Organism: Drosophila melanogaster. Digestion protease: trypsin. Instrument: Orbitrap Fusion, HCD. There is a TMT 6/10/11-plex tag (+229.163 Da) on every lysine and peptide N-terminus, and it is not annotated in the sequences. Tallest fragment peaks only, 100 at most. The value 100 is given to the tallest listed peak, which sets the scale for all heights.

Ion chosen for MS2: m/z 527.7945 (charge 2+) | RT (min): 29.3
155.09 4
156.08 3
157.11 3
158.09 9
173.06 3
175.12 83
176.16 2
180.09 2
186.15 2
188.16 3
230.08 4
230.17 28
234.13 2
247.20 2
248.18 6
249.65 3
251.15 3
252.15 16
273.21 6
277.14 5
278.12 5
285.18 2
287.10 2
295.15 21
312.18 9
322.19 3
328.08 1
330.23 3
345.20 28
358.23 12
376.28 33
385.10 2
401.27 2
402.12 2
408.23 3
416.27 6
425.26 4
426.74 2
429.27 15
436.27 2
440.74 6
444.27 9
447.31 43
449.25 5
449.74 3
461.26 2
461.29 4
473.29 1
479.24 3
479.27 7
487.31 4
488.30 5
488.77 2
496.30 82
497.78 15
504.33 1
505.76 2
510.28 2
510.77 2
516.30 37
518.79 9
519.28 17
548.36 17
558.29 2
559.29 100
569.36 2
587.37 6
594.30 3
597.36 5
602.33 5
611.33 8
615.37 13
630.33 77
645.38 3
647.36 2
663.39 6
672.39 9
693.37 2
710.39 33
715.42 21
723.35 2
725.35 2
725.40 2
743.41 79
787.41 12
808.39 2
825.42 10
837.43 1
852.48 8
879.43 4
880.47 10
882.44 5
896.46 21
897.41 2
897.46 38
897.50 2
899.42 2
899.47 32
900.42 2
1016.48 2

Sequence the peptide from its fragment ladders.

The precursor sits at m/z 527.7945 with charge 2+, so the neutral mass is 1053.574 Da.

y ladder (C-terminus first), start = water + proton (19.018):
y1 175.12: +156.10 = R
y2 312.18: +137.06 = H
y3 425.26: +113.08 = L/I
y4 496.30: +71.04 = A
y5 611.33: +115.03 = D
y6 710.39: +99.06 = V
Final y -> MH+: 344.19 = D with the terminal +229.16

b ions read from the N-terminal end; the starting point is a proton (1.007):
b1 345.20: +344.19 = D with the terminal +229.16
b2 444.27: +99.07 = V
b3 559.29: +115.02 = D
b4 630.33: +71.04 = A
b5 743.41: +113.08 = L/I
b6 880.47: +137.06 = H
From the final b ion to the whole peptide (MH+ minus water): 156.10 = R

With a calculated mass of 1053.577 Da, DVDALHR is the matched peptide. The mass differences alone cannot distinguish L from I.

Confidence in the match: secure
Fragment assignments: 157.11 (y1-H2O), 158.09 (y1-NH3), 175.12 (y1), 230.17 (cleaved tag), 251.15 (int LH), 295.15 (y2-NH3), 312.18 (y2), 322.19 (int ALH), 345.20 (b1), 408.23 (y3-NH3), 416.27 (a2), 425.26 (y3), 440.74 (b6++), 444.27 (b2), 479.27 (y4-NH3), 496.30 (y4), 518.79 (parent-H2O++), 519.28 (parent-NH3++), 559.29 (b3), 594.30 (y5-NH3), 602.33 (a4), 611.33 (y5), 630.33 (b4), 693.37 (y6-NH3), 710.39 (y6), 715.42 (a5), 725.40 (b5-H2O), 743.41 (b5), 852.48 (a6), 880.47 (b6)